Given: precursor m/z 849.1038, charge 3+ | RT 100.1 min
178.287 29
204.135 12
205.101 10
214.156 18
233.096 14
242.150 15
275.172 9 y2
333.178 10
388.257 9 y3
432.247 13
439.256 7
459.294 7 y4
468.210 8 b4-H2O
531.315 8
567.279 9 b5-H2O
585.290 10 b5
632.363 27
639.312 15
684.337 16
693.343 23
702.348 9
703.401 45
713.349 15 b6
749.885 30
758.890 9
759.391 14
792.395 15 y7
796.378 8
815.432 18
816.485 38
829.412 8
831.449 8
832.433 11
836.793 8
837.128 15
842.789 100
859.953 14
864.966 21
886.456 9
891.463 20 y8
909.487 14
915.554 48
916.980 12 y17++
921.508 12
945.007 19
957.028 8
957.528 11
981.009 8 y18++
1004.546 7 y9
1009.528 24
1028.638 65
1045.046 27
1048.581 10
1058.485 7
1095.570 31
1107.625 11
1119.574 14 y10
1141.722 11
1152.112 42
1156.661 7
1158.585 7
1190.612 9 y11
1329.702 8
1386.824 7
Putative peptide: EQDLVQPFVEGLADIVDM(ox)AAIQK, probability 90%
Mods: oxidation on M18
Theoretical neutral mass: 2544.2782 Da
Error: +4.5 ppm
Bonds covered: 10 of 22
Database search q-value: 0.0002
Source protein: Phosphoglucomutase (pgm, P36938)
Location: 204-226
Species: Escherichia coli
Observed mass: 2544.290 Da
Likely interfering peptide: TMVDDLKNQLGSTIIVLATVVEGK, charge 3, m/z 848.81; its peaks: 204.135 y2; 233.096 b2; 333.178 y3; 432.247 y4; 531.315 y5; 632.363 y6; 703.401 y7; 816.485 y8; 915.554 y9; 1028.638 y10; 1141.722 y11; 1158.585 b10; 1386.824 y14

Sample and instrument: Material from Escherichia coli was analysed. Proteins were cut into peptides with trypsin. The spectra come from Orbitrap Fusion Lumos, and fragmentation was by HCD.